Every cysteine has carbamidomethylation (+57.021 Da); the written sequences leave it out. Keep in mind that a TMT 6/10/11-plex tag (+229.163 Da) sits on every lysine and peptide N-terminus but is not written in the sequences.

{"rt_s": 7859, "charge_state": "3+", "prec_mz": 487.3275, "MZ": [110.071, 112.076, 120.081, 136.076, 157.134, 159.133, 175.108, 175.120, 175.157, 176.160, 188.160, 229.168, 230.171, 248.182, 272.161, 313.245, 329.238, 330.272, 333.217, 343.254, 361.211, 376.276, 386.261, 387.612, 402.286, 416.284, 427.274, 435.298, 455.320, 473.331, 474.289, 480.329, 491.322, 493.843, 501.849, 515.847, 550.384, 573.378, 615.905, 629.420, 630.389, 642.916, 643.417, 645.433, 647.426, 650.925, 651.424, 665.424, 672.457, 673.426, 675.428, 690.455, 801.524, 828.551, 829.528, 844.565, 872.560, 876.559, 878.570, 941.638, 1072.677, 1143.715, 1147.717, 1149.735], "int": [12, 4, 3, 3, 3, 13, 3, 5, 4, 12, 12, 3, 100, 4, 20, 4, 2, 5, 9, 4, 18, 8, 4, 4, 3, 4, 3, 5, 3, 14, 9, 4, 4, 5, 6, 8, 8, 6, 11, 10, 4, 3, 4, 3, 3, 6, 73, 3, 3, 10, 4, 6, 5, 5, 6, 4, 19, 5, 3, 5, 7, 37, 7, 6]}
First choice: MLKGVPK
Probability correct: 90%
Calculated monoisotopic mass: 1458.9565 Da; Cleavages seen: 5 of 6; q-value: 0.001; From protein: Growth-regulated alpha protein (Cxcl1, P12850); Observed mass: 1458.961 Da; Residues the ladder does not order: G4-V5
Assigned peaks: 230.171 = tag ion, 333.217 = a(1), 361.211 = b(1), 376.276 = y(1), 416.284 = b(3)²⁺, 455.320 = y(2)-H2O, 473.331 = y(2), 493.843 = y(5)²⁺, 550.384 = y(6)²⁺, 629.420 = y(4)

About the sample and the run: The sample comes from Mus musculus. Experimental condition: strain: C3H/10T1/2; material: cell lysate; extract: 4xS1m aptamer RNA pulldown, RNase A eluate. The digesting enzyme was trypsin. Spectra from LTQ Orbitrap Elite, fragmentation method HCD.